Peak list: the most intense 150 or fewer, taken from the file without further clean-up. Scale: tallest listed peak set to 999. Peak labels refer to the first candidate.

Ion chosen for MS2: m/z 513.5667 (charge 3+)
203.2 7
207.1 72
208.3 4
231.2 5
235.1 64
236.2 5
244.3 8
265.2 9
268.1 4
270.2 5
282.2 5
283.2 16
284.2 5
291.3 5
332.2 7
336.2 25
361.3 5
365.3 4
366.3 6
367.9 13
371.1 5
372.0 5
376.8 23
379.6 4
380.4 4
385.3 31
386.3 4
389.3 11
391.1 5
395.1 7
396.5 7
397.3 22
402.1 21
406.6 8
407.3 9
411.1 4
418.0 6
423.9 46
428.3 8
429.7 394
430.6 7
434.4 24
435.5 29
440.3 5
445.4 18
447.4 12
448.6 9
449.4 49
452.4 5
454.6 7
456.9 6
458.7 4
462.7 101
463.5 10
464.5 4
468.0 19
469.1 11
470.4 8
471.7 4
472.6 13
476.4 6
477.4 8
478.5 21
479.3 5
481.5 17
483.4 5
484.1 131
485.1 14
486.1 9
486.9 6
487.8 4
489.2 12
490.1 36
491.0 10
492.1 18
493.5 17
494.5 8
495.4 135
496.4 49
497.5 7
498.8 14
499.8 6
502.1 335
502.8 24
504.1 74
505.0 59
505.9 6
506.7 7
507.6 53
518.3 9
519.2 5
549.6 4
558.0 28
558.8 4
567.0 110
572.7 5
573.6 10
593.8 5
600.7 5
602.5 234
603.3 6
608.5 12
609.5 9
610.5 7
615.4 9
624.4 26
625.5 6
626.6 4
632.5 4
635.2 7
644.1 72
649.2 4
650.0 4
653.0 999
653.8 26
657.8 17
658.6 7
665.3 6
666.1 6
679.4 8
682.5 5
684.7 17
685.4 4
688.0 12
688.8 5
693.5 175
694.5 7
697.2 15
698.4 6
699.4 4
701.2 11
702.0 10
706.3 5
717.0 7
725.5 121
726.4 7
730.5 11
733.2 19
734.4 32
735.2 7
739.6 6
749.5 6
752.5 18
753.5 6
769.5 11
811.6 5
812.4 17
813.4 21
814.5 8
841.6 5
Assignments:
495.4: y4
624.4: y5
376.8: y6²⁺
502.1: y8²⁺
567.0: y9²⁺
602.5: y10²⁺
653.0: y11²⁺
235.1: b2
336.2: b3
429.7: y11-H2O³⁺
725.5: y12-H2O²⁺
484.1: y12-H2O³⁺
207.1: a2
496.4: y4 M+1
625.5: y5 M+1
Possible identities:
  AYTAENHQEYNAK, secure
PTMs: none
Chemical formula: C66H95N19O24
Mass error: -1.0 ppm
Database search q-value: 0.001
Measured neutral mass: 1537.678 Da
Residues whose order the peaks leave open: A1-Y2, N6-H7, Y10-K13

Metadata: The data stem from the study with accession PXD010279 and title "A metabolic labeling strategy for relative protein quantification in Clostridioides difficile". Sample origin: Clostridioides difficile 630. The sample: strain: 630Δerm; material: cells; extract: cytosolic protein fraction; medium: brain heart infusion (BHI) complex medium; time: late exponential phase; internal standard: 15N-labelled cells grown on 15N-CDCM. Cleavage enzyme: trypsin. How were the spectra acquired? On LTQ Orbitrap Velos, using CID. Low-resolution MS/MS; allow 0.5 m/z on fragment masses.